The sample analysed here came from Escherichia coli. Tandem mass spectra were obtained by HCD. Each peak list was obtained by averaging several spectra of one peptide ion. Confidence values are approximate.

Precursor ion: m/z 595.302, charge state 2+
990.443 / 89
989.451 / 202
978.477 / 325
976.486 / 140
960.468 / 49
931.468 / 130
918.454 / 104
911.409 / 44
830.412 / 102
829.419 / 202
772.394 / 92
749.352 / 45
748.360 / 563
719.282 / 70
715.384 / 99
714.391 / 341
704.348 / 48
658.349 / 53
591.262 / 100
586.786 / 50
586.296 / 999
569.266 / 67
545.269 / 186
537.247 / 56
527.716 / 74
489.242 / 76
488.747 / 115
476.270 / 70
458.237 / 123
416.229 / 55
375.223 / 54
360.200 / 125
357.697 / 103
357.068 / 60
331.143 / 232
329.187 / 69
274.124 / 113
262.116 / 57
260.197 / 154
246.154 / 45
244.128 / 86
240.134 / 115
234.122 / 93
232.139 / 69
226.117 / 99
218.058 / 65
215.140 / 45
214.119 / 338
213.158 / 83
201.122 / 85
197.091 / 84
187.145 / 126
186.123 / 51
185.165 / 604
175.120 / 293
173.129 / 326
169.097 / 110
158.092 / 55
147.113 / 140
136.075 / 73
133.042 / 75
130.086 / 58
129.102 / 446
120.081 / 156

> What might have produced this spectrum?
VNFDKPENAR, 99%

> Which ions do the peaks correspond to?
immonium F 120.081
y1-17 158.092
y1 175.120
a2 186.123
b2-17 197.091
b2 214.119
y2 246.154
y6^2 357.697
y3 360.200
y8^2 488.747
y4 489.242
y5-17 569.266
y5 586.296
precursor-17^2 586.786
y6 714.391
y6 M+1 715.384
y7 829.419
b7 830.412
y8 976.486